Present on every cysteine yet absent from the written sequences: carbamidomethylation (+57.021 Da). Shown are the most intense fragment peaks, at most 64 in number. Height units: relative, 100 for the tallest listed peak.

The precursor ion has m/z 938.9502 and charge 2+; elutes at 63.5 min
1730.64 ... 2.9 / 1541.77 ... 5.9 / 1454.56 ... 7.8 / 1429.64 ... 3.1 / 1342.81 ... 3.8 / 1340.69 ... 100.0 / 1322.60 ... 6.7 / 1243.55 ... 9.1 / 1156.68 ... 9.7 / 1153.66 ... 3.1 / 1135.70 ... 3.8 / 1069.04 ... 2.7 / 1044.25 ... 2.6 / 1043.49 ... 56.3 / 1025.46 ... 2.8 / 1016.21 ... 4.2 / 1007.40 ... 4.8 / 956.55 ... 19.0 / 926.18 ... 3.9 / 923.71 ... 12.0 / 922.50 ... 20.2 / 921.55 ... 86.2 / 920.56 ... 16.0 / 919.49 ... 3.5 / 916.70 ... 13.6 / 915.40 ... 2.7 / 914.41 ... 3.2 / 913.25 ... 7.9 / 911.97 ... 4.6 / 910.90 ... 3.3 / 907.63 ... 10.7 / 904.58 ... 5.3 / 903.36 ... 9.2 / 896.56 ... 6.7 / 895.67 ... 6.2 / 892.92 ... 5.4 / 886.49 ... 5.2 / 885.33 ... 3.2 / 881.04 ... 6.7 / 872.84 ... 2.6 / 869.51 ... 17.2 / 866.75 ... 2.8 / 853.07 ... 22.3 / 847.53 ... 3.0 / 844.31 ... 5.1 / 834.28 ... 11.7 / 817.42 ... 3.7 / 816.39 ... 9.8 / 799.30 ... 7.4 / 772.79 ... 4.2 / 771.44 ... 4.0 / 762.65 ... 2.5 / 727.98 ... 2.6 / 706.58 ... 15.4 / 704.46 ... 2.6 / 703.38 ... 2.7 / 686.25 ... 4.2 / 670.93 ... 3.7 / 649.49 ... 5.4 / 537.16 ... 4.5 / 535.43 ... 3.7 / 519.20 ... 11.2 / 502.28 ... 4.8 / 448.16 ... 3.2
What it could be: {"TAYSNPSLSSYGNSTSIK": 0.99}
Monoisotopic mass: 1875.8850 Da
Error: +0.4 ppm
Explained intensity: 71%
Backbone bonds with an ion: 14 of 17
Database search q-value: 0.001
Residues whose order the peaks leave open: T1-A2, T15-I17
Peak identities: 448.16 y4+, 519.20 b5-H2O+, 535.43 y5+, 537.16 b5+, 649.49 y6+, 670.93 y13++, 703.38 b7-H2O+, 706.58 y7+, 727.98 y14++, 771.44 y15++, 816.39 b8-H2O+, 834.28 b8+, 853.07 y16++, 869.51 y8+, 903.36 b9-H2O+, 921.55 b9+, 922.50 b9+ isotope, 956.55 y9+, 1025.46 y10-H2O+, 1043.49 y10+, 1153.66 b11-H2O+, 1156.68 y11+, 1243.55 y12+, 1322.60 y13-H2O+, 1340.69 y13+, 1342.81 b13+, 1429.64 b14+, 1541.77 y15+, 1730.64 b17+

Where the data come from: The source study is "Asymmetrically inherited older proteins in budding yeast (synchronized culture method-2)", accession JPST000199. Source organism: Saccharomyces cerevisiae. The study seeks yeast proteins whose older copies are preferentially retained by mother cells at division, which may contribute to replicative aging. Virgin G1 cells were grown through one synchronized cycle while newly synthesized proteins were labelled with stable-isotope amino acids; mother and daughter cells were then separated and their proteomes analysed in three datasets, each fractionated. Recorded for this sample: run type: fraction series; material: mother cells; time: one synchronized cell cycle from virgin G1 cells; fraction: 21. Digest: trypsin. Spectrometer: LTQ Orbitrap. Fragment tolerance: 0.5 m/z.